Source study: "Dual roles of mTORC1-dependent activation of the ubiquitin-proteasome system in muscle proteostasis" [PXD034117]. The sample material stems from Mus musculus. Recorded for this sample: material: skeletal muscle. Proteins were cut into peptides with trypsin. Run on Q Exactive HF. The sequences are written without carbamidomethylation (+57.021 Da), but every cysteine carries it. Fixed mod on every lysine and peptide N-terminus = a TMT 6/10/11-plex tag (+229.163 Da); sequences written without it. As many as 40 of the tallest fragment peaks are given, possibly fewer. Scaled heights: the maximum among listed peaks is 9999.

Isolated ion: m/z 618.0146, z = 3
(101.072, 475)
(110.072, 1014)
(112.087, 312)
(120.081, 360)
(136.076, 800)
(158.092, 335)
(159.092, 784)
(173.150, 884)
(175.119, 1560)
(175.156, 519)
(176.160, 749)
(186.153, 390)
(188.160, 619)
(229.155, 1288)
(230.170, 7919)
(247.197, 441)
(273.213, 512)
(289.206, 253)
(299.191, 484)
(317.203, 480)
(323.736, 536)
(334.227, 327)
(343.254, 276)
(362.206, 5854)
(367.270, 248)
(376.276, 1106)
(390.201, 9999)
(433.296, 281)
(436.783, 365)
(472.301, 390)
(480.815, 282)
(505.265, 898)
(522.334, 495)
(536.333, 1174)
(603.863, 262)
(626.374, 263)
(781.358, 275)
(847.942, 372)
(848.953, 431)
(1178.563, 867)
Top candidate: SKPTAQYQWER, 90%
Modifications: only the fixed ones
Monoisotopic mass: 1851.0045 Da
Intensity explained: 36%
Bond coverage: 6 of 10
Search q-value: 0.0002
Protein: Endothelial cell-selective adhesion molecule (Esam, Q925F2)
Order not fixed by the main ion series: P3-T4, Y7-E10
Identified fragments:
cleaved tag 230.17
y1+ 175.12
b6++ 536.33
y9+ 1178.56
Y immonium 136.08
W immonium 159.09
b1+ 317.20
Q immonium 101.07
b5++ 472.30
b4++ 436.78
y1-NH3+ 158.09
R-NH3 immonium 112.09
y5+ 781.36
a1+ 289.21